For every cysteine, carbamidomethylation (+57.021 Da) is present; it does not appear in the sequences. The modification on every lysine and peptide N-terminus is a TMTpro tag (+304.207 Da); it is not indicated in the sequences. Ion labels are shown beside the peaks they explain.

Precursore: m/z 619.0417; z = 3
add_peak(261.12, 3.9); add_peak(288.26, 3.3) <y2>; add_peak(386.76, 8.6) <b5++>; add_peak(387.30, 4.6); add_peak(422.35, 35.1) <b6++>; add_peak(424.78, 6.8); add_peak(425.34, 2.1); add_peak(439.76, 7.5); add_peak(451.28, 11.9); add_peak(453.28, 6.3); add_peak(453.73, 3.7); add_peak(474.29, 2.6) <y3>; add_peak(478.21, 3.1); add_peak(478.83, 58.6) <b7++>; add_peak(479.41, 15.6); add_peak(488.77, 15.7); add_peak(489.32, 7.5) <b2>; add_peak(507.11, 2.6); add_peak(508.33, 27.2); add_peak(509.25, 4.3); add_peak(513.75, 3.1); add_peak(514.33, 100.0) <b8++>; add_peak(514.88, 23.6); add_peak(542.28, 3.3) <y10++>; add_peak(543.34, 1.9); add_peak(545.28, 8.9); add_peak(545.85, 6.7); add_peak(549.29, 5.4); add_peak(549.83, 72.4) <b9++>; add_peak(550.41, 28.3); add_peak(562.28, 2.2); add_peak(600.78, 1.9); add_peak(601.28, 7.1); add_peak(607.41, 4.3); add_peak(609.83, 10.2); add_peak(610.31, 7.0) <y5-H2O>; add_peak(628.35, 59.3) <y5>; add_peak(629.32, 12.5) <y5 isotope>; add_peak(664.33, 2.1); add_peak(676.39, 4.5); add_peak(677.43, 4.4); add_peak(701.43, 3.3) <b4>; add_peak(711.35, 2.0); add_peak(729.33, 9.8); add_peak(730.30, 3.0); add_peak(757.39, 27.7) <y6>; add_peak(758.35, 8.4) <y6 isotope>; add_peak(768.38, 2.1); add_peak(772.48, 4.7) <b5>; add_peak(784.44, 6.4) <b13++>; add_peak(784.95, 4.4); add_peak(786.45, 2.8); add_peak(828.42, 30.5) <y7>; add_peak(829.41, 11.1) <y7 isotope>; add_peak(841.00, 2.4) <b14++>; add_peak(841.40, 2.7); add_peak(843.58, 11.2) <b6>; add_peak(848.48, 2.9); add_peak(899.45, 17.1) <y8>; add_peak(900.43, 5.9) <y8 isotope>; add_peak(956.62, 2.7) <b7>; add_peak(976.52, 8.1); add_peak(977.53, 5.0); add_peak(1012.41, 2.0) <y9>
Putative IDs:
1. ALVLAAIAAEPGWLR [0.80]
2. ALVLAALAAEPGWLR [0.20]
Measured neutral mass: 1854.103 Da

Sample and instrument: Sample from Streptomyces formicae. Recorded for this sample: material: whole-cell biomass; medium: SFM agar; time: 5 days growth. Proteins were proteolysed with trypsin. Spectra were recorded on Orbitrap Eclipse using CID fragmentation. The fragment scans are low resolution (about ±0.5 m/z).